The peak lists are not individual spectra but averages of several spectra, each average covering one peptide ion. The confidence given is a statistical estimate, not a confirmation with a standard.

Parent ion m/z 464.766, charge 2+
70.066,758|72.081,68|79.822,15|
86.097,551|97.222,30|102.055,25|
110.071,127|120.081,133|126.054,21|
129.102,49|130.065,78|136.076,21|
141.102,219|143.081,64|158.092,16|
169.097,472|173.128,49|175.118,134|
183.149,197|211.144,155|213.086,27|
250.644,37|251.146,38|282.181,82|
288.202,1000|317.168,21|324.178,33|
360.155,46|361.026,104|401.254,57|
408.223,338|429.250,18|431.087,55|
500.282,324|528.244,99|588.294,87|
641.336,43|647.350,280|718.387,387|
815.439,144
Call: LPAFPDIR (99%)
Modifications: none; Chemical formula: C44H69N11O11; Intensity explained: 87%; Backbone bonds with an ion: 6 of 7
Fragment ions:
- y_1, 175.118
- y_2, 288.202
- y_4, 500.282
- y_4++, 250.644
- y_5, 647.350
- y_5++, 324.178
- y_6, 718.387
- y_7, 815.439
- y_7++, 408.223
- b_2, 211.144
- b_3, 282.181
- b_4, 429.250
- y_1-NH3, 158.092
- a_2, 183.149
- a_4, 401.254
- internal PA-CO, 141.102
- internal PA, 169.097
- internal PD, 213.086
- internal FPD, 360.155
- internal PAFPD, 528.244
- internal PAFPDI, 641.336
- Imm-P, 70.066
- Imm-L/I, 86.097
- Imm-F, 120.081

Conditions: The sample originates from Escherichia coli. Note that fragmentation was by HCD.